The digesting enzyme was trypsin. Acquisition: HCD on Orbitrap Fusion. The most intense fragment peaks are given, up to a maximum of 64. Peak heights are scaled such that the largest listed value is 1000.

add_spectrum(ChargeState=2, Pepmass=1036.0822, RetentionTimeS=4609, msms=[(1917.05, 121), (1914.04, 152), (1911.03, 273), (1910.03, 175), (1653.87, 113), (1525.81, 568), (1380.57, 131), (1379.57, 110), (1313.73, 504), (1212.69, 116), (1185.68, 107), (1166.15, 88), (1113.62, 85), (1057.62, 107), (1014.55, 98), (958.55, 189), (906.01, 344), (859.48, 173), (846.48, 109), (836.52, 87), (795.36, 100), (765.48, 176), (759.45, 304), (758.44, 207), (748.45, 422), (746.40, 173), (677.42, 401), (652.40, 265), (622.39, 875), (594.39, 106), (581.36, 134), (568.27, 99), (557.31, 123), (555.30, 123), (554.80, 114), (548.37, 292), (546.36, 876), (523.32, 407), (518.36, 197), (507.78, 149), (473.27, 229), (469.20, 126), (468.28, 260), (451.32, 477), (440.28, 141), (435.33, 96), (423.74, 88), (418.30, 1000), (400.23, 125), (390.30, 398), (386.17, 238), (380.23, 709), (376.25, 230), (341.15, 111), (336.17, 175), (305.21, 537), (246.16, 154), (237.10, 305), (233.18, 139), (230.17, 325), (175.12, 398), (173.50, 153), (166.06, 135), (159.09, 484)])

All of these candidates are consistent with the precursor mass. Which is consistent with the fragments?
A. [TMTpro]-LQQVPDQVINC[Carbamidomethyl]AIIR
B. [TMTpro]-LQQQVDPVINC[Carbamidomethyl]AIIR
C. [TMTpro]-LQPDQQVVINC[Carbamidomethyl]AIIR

It's C: [TMTpro]-LQPDQQVVINC[Carbamidomethyl]AIIR. Ion matches (b and y): 10 for A, 10 for B and 15 for C.

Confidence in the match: 0.99
Peak annotations: 175.12 y1+ | 305.21 tag ion | 341.15 int QPD | 390.30 a1+ | 418.30 b1+ | 469.20 int QPDQ | 518.36 a2+ | 546.36 b2+ | 568.27 int PDQQV | 746.40 y6+ | 758.44 b4+ | 859.48 y7+ | 958.55 y8+ | 1014.55 b6+ | 1057.62 y9+ | 1113.62 b7+ | 1185.68 y10+ | 1212.69 b8+ | 1313.73 y11+ | 1525.81 y13+ | 1653.87 y14+